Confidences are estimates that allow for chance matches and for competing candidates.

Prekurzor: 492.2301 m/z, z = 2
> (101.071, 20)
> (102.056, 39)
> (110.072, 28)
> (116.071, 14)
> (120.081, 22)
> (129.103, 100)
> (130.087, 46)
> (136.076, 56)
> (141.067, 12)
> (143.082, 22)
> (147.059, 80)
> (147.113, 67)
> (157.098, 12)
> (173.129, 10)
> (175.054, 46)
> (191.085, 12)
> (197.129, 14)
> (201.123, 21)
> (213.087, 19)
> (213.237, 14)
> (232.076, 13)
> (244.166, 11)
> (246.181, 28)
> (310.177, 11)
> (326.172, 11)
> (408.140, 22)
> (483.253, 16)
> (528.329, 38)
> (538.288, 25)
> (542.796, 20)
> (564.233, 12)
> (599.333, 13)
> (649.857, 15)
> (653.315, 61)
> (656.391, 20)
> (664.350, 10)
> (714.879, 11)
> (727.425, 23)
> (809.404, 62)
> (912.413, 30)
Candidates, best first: {"ACGVDYEVK": 0.99}
Modified residues: none
Formula: C42H66N10O15S
Mass error: +2.7 ppm
Explained intensity: 62%
Bond coverage: 7 of 8
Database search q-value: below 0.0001
From protein: Beta-arrestin-1 (Arrb1, Q8BWG8)
Position in protein: 139-147
Neutral mass: 982.446 Da
Peak labels: {"y1-H2O+": 129.10, "a2+": 147.06, "y1+": 147.11, "y7+": 809.40, "y5+": 653.32, "Y immonium": 136.08, "y1-NH3+": 130.09, "b2+": 175.05, "E immonium": 102.06, "y8+": 912.41, "y2+": 246.18, "y4+": 538.29, "DYE internal": 408.14, "b3+": 232.08, "GV internal": 157.10}

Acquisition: Material from Mus musculus was analysed. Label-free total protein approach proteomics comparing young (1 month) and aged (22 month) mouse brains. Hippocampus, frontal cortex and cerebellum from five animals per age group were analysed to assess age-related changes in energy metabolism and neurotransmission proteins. Experimental condition: strain: C57BL/10J; extract: SDS lysate, MED FASP LysC and trypsin digest. The proteins were cleaved with trypsin. Instrument: Q Exactive HF (fragmentation by HCD).